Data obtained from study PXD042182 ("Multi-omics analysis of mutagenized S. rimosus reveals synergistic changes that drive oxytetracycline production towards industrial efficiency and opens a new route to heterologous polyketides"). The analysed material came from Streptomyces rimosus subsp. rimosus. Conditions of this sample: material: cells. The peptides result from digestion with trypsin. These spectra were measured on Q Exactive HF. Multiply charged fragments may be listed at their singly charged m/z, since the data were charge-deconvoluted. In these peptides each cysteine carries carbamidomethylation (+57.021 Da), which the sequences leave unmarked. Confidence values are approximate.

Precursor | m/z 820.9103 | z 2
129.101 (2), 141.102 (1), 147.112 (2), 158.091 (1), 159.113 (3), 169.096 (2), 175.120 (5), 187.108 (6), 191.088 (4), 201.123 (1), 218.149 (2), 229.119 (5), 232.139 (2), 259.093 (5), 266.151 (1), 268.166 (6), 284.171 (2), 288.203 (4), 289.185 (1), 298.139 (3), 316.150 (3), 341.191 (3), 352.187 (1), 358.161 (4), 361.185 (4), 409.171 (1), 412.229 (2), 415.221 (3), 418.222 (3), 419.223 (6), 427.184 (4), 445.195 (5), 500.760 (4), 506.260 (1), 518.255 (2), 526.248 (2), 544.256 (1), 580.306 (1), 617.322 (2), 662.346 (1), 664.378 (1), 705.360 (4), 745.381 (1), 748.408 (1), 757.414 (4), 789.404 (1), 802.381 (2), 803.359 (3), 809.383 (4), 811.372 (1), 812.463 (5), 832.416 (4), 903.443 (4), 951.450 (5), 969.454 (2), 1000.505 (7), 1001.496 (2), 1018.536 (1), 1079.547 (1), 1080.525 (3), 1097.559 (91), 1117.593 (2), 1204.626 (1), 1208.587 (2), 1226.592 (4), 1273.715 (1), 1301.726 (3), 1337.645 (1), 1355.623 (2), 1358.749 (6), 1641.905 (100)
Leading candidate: VSVEEPPASQVNDAAK (99%)
Elemental formula: C69H113N19O27 | Calculated mass: 1639.8053 Da | Explained intensity: 49% | Cleavages seen: 13 of 15 | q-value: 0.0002 | Protein: Lipoprotein (SRIMR7_22240, A0ABY3Z433) | Residues: 258-273 | Precursor neutral mass: 1639.806 Da | Residues whose order the peaks leave open: V1-S2, N12-D13
Labelled peaks: 1097.559 (y_11); 1000.505 (y_10); 268.166 (b_3-H2O); 187.108 (b_2); 259.093 (EE internal); 229.119 (VE internal); 445.195 (SVEE internal); 358.161 (VEE internal); 832.416 (y_8); 903.443 (y_9); 1226.592 (y_12); 500.760 (y_10++); 415.221 (b_4); 316.150 (SVE internal); 159.113 (a_2); 298.139 (SVE-H2O internal); 1080.525 (y_11-NH3); 617.322 (y_6); 1208.587 (y_12-H2O); 129.101 (y_1-H2O); 518.255 (y_5); 526.248 (b_5-H2O); 147.112 (y_1); 1355.623 (y_13); 169.096 (b_2-H2O); 218.149 (y_2); 580.306 (PPASQV internal); 289.185 (y_3); 544.256 (b_5); 745.381 (y_7); 1079.547 (y_11-H2O); 201.123 (y_2-NH3); 1337.645 (y_13-H2O); 266.151 (PPA internal)